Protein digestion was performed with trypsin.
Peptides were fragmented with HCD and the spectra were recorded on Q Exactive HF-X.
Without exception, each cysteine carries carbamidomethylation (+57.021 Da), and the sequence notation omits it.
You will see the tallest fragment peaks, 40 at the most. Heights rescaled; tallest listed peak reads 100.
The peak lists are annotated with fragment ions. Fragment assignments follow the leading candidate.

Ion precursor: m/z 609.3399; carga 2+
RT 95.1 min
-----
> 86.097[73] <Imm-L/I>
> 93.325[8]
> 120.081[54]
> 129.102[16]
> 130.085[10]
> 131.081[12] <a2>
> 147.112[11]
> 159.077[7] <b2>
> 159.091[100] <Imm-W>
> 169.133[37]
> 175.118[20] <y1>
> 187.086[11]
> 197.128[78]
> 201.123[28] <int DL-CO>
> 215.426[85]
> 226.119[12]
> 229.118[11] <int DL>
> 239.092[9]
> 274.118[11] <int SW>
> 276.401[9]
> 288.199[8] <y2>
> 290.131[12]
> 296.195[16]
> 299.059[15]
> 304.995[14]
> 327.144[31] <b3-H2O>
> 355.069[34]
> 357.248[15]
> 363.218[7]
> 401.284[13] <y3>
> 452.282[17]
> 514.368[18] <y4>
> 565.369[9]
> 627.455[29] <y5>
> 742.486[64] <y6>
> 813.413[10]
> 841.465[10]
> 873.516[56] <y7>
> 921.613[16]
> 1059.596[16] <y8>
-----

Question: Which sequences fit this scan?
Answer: ASWMDLILLR (prob. 0.99)

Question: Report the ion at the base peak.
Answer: m/z 159.091, ion Imm-W, the immonium ion of tryptophan.

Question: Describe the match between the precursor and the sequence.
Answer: Error +1.2 ppm vs. calculated m/z 609.3392.

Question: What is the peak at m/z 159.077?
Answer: Peak m/z 159.077 -> b2: the first 2 residues (AS), charge 1+.